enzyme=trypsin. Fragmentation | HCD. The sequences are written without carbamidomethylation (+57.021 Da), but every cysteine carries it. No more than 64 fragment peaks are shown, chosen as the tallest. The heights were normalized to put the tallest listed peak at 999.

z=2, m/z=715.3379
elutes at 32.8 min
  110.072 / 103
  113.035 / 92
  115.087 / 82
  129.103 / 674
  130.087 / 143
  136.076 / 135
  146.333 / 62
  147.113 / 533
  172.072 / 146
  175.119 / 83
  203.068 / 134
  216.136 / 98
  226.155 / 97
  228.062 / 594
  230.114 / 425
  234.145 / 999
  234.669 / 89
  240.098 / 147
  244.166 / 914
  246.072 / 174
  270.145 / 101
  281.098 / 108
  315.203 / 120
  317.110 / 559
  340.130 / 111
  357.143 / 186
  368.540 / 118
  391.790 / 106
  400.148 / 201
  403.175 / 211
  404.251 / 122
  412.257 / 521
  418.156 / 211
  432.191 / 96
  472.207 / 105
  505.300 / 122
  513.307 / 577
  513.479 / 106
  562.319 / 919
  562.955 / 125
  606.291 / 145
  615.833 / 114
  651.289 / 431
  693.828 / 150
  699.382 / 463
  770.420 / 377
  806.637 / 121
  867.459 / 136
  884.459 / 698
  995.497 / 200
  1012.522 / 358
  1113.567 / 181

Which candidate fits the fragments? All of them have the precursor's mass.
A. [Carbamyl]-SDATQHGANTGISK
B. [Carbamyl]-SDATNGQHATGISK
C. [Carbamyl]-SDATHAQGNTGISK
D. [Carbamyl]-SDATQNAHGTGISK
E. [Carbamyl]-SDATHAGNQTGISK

D fits best.

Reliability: 99%
Labelled peaks: y(2) = 234.145, y(6) = 562.319, y(9) = 884.459, y(1)-H2O = 129.103, b(2)-H2O = 228.062, b(3) = 317.110, y(1) = 147.113, y(7) = 699.382, internal TQ = 230.114, y(8) = 770.420, y(10) = 1012.522, b(4) = 418.156, b(4)-H2O = 400.148, y(10)-NH3 = 995.497, y(11) = 1113.567, b(2) = 246.072, y(1)-NH3 = 130.087, y(4) = 404.251, y(5) = 505.300, H immonium = 110.072, y(2)-H2O = 216.136